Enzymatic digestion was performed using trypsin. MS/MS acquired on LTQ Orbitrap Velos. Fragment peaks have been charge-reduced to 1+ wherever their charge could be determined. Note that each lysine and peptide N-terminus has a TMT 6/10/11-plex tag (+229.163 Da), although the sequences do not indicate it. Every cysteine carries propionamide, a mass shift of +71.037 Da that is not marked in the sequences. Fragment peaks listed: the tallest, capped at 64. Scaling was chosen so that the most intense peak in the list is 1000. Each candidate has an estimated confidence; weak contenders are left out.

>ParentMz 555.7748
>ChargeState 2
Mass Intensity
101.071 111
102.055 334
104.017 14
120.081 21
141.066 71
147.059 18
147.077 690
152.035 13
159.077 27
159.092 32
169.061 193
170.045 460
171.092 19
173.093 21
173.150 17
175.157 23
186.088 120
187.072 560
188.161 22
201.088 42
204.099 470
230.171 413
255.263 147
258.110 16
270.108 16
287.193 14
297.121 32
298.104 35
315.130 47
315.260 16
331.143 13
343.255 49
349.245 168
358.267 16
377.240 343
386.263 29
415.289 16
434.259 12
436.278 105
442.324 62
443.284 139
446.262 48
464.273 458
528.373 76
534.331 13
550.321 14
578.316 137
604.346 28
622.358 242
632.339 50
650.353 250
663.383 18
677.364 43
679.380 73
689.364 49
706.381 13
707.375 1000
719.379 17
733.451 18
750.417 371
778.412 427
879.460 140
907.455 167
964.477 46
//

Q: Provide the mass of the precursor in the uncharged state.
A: The neutral mass is 1109.535 Da, from (m/z − 1.00728) × 2.

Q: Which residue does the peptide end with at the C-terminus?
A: Glutamine [Q].

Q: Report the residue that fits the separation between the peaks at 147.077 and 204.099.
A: A difference of 57.022 is observed; it matches glycine (G), residue mass 57.021.

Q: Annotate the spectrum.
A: 147.077 is y1 +Q; 204.099 is y2 +G; 377.240 is b1 +F; 464.273 is b2 +S; 650.353 is b3 +W; 707.375 is b4 +G; 778.412 is b5 +A; 907.455 is b6 +E; 964.477 is b7 +G; 186.088 is y2-H2O; 187.072 is y2-NH3; 315.130 is y3-H2O; 446.262 is b2-H2O; 632.339 is b3-H2O; 689.364 is b4-H2O; 349.245 is a1; 436.278 is a2; 622.358 is a3; 679.380 is a4; 750.417 is a5; 879.460 is a6; 173.093 is int(AE-CO); 201.088 is int(AE); 258.110 is int(GAE); 331.143 is int(SWG); 101.071 is imm Q; 102.055 is imm E; 120.081 is imm F; 159.092 is imm W; 230.171 is cleaved tag

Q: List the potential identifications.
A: FSWGAEGQ
Confidence in the match: 0.99

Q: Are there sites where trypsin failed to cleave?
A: No, none.